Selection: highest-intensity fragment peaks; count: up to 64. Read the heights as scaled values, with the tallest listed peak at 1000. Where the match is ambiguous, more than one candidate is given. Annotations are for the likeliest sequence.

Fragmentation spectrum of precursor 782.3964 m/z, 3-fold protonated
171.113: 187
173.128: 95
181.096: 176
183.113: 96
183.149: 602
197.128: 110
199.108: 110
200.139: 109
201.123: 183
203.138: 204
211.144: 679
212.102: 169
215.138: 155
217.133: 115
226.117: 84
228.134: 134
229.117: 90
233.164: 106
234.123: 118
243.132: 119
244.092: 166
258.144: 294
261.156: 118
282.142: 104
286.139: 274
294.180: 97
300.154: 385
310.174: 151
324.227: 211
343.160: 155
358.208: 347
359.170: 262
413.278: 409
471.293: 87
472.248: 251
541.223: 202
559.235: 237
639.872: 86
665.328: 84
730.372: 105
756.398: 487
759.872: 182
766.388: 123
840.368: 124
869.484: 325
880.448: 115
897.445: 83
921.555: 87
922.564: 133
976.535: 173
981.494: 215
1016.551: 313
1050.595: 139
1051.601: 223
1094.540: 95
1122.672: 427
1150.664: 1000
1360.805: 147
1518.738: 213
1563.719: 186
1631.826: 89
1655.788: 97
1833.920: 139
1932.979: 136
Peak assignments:
261.156 → y_2 +NK
358.208 → y_3 +P
472.248 → y_4 +N
756.398 → y_7 +GNL
869.484 → y_8 +I
1016.551 → y_9 +F
286.139 → b_2 +(cam)-VE
343.160 → b_3 +G
559.235 → b_5 +SE
541.223 → b_5-H2O
840.368 → b_8-H2O
258.144 → a_2
282.142 → internal-PTT-H2O
300.154 → internal-PTT
359.170 → internal-PFN
Candidate sequences:
- (cam)-VEGSEPTTPFNLFIGNLNPNK, unlikely, 35%
Precursor neutral mass: 2344.167 Da

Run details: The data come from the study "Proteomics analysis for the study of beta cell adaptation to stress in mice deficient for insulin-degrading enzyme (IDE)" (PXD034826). The sample comes from Mus musculus. Experimental condition: strain: NOD; material: pancreatic islets. Digestion of the proteins employed trypsin. Instrument used: timsTOF. Note that fragments of known charge are reported as if singly charged.